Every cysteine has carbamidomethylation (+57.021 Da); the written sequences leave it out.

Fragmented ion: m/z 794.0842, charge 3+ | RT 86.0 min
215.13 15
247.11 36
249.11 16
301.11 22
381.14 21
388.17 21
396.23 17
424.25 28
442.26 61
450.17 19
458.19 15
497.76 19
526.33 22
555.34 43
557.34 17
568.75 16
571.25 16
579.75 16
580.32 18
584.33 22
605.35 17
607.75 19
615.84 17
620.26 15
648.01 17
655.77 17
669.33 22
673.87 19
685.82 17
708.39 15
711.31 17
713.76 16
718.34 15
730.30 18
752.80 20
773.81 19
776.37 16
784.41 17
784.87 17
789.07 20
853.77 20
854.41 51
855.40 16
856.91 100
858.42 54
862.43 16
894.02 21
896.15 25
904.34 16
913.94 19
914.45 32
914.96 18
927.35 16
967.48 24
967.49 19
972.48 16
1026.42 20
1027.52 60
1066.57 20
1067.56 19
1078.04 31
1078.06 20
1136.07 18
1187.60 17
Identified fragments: y5 = 669.33 | y7 = 854.41 | y8 = 967.49 | y9 = 1066.57 | y15++ = 856.91 | b4 = 442.26 | b4-H2O = 424.25 | int. LGGC = 388.17
Call: LITNILGGCIQMVLGQIEDHR [0.90]
Monoisotopic mass: 2379.2403 Da
Precursor error: -4.0 ppm
Share of listed intensity explained: 22%
Bond coverage: 6 of 20
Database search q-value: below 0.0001
Species: Homo sapiens
Neutral mass: 2379.231 Da
Stretches of unproven order: L1-N4, G7-M12, G15-Q16, I17-R21

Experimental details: organism=Homo sapiens. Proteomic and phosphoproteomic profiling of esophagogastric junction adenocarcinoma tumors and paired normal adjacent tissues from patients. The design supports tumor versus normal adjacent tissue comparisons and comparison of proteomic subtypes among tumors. The sample: material: esophagogastric junction tissue. The enzyme used for digestion was trypsin. What were the spectra measured on? autoflex.